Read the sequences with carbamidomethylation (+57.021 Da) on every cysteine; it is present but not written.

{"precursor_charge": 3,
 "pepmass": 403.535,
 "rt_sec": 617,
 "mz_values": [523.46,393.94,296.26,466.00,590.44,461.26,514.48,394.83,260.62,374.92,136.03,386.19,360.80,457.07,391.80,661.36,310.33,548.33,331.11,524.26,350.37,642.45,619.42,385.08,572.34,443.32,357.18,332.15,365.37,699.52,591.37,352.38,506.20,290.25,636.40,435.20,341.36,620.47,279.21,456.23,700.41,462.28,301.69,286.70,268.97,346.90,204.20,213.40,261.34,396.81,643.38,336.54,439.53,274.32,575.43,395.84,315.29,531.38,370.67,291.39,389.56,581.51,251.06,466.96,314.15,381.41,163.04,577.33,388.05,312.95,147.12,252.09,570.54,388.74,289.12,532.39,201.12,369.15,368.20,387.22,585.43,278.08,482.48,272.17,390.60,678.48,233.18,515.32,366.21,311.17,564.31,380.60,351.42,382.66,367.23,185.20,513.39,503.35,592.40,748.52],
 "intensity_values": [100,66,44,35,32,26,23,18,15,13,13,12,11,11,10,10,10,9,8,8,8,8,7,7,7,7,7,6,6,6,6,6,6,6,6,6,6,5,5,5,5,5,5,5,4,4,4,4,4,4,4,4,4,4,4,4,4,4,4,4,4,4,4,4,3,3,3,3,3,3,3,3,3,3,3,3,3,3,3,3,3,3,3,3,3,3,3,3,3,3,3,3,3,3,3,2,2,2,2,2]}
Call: YDRIAEEQGK
Chance of being right: 99%
Chemical formula: C51H81N15O19 | Theoretical neutral mass: 1207.5833 Da | Protein: Isocitrate dehydrogenase [NADP] (icd, P39126) | Protein's organism: Bacillus subtilis | Neutral mass: 1207.583 Da | Termini: one end was not made by the enzyme
Peak annotations:
147.12,y1
204.20,y2
461.26,y4
590.44,y5
661.36,y6
331.11,y6++
466.00,y8++
523.46,y9++
279.21,b2
435.20,b3
548.33,b4
619.42,b5
310.33,b5++
374.92,b6++
514.48,y9-H2O++
136.03,imm(Y)
462.28,y4 iso1
591.37,y5 iso1

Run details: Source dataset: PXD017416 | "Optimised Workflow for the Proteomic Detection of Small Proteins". The biological source of the sample is Bacillus subtilis subsp. subtilis str. 168. Experimental condition: strain: 168 trp+; material: cells (intracellular proteins); extract: Lys-C digest; method: LTQ Orbitrap Elite, CID. Fragmentation used: CID. Fragments were measured at unit resolution, so match them within 0.5 m/z.